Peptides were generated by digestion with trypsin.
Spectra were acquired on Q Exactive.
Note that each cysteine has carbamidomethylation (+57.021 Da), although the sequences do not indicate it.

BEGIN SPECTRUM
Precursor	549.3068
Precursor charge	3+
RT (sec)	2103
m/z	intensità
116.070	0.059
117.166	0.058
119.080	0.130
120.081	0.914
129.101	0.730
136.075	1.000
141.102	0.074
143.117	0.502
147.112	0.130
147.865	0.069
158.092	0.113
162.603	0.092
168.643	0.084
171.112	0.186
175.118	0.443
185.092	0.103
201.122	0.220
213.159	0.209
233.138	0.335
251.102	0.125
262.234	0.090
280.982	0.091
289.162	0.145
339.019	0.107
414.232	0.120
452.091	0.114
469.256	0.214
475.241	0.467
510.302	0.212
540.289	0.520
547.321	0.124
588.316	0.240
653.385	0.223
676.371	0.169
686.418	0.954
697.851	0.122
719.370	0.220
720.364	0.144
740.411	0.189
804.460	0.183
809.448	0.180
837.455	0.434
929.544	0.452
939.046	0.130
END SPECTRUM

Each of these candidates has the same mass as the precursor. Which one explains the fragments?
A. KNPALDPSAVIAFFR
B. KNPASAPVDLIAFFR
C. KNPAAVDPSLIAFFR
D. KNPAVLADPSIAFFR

KNPAVLADPSIAFFR, choice D. Compare the matched b and y ions: 4 for A, 4 for B, 4 for C and 8 for D.

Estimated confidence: 0.99
Fragment matches: Imm-F at 120.081, y1-NH3 at 158.092, y1 at 175.118, y3 at 469.256, b5 at 510.302, y4 at 540.289, y5 at 653.385, y6 at 740.411, b8 at 809.448, y7 at 837.455